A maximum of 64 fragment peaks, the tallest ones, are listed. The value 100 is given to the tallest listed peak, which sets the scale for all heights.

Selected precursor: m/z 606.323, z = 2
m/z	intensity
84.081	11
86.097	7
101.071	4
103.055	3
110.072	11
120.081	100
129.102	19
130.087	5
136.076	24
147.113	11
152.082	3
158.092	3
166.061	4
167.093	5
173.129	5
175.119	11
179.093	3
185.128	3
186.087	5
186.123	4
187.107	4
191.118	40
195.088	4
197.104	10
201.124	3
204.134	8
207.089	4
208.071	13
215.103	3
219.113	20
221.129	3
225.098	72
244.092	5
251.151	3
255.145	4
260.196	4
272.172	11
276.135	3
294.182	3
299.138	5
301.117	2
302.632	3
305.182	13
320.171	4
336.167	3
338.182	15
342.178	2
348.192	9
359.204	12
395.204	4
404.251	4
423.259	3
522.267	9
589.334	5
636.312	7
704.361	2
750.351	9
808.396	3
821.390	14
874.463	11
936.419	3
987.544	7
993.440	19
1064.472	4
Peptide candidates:
1. SHLGLDGQVTGK, probability 99%
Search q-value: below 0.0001; Organism: Echinococcus multilocularis
Assignments: {"225.10": "b2", "129.10": "y1-H2O", "338.18": "b3", "305.18": "y3", "874.46": "y9", "147.11": "y1", "84.08": "imm. K-NH3", "110.07": "imm. H", "197.10": "a2", "204.13": "y2", "86.10": "imm. L/I", "987.54": "y10", "589.33": "y6", "130.09": "y1-NH3", "404.25": "y4", "395.20": "b4", "207.09": "b2-H2O", "186.12": "y2-H2O", "101.07": "imm. Q", "187.11": "y2-NH3", "320.17": "b3-H2O", "808.40": "b8", "301.12": "int(DGQ)", "704.36": "y7"}
Looks chimeric with: FAGDANNYSPR, 2+, precursor 606.28. Ions: y1 175.12, b2 219.11, y2 272.17, b3 276.14, y3 359.20, y4 522.27, y5 636.31, y6 750.35, y7 821.39, y8 936.42, y9 993.44, y10 1064.47

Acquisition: The biological material was derived from Echinococcus multilocularis. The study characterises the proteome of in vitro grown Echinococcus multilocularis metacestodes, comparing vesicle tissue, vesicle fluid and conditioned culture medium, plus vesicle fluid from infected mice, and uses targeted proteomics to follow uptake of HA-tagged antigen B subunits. Recorded for this sample: material: metacestode vesicle tissue; method: nanoLC C18, Q Exactive, data-dependent label-free. enzyme=trypsin. Frag. method: HCD.